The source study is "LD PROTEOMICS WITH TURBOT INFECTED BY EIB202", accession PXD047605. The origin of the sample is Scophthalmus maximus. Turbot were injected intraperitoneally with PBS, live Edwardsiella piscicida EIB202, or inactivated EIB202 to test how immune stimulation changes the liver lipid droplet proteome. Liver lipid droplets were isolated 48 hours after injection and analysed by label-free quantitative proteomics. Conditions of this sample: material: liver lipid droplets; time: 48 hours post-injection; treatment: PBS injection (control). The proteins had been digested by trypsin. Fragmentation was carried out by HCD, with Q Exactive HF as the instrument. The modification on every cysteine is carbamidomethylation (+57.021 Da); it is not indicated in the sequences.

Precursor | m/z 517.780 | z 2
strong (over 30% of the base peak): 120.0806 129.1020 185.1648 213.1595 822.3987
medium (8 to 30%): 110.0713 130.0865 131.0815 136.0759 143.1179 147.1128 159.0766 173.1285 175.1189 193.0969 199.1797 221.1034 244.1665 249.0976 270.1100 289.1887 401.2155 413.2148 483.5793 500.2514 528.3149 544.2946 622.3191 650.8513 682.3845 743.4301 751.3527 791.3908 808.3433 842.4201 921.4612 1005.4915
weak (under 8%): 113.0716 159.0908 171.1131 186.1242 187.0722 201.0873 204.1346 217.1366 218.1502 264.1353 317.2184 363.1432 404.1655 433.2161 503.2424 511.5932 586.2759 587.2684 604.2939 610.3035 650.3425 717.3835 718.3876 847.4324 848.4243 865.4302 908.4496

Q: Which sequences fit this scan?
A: IVAEGFEAAK (almost certain, 99%)

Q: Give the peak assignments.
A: y1 = 147.1128; y2 = 218.1502; y3 = 289.1887; y6 = 622.3191; y8 = 822.3987; y9 = 921.4612; b2 = 213.1595; y1-H2O = 129.1020; y1-NH3 = 130.0865; a2 = 185.1648; Imm-F = 120.0806
Probable second peptide in the scan: EHHISPGDFPNVAK, charge 3, m/z 516.59; its peaks: y3 = 317.2184; b3 = 404.1655; y5 = 528.3149; y8 = 847.4324